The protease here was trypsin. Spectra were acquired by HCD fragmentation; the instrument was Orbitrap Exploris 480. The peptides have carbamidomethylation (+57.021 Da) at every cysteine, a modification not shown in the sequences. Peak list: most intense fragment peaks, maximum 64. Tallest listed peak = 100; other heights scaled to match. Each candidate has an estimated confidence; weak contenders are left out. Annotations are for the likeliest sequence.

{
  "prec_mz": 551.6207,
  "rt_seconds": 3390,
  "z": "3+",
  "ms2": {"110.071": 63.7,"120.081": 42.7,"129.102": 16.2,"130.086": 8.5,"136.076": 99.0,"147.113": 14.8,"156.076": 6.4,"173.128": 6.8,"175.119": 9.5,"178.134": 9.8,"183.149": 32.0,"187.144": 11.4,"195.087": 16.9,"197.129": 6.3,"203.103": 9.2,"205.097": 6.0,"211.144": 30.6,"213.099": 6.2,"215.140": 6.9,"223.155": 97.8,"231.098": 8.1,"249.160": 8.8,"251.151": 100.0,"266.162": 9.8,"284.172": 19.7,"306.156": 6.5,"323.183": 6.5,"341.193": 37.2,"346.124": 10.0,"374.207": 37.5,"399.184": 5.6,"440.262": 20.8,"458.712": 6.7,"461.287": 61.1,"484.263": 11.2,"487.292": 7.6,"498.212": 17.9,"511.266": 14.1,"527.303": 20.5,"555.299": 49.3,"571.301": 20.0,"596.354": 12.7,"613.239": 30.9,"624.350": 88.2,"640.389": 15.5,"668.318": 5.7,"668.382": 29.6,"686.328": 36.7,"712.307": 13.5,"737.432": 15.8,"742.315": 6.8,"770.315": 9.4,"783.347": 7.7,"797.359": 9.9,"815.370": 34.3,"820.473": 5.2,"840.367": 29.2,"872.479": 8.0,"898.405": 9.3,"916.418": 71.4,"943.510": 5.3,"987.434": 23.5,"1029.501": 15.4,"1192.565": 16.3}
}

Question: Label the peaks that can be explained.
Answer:
| m/z | ion |
|---|---|
| 110.071 | immonium H |
| 129.102 | y1-H2O |
| 130.086 | y1-NH3 |
| 136.076 | immonium Y |
| 147.113 | y1 |
| 183.149 | internal IP-CO |
| 187.144 | internal IT-CO |
| 195.087 | internal GH |
| 197.129 | internal IT-H2O |
| 203.103 | internal TE-CO |
| 211.144 | internal IP |
| 215.140 | internal IT |
| 223.155 | a2 |
| 231.098 | internal TE |
| 251.151 | b2 |
| 266.162 | y2-H2O |
| 284.172 | y2 |
| 323.183 | y3-H2O |
| 341.193 | y3 |
| 346.124 | internal TED |
| 374.207 | internal PIY |
| 399.184 | y7-H2O(2+) |
| 440.262 | y4 |
| 458.712 | y8(2+) |
| 461.287 | b4 |
| 484.263 | b8(2+) |
| 487.292 | internal IPIY |
| 571.301 | y5 |
| 596.354 | a5 |
| 624.350 | b5 |
| 668.318 | y6-H2O |
| 686.328 | y6 |
| 737.432 | b6 |
| 797.359 | y7-H2O |
| 815.370 | y7 |
| 820.473 | b7-H2O |
| 898.405 | y8-H2O |
| 916.418 | y8 |
| 1029.501 | y9 |
| 1192.565 | y10 |

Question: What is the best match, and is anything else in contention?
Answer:
- HIPIYITEDMVGHK [very high, 99%]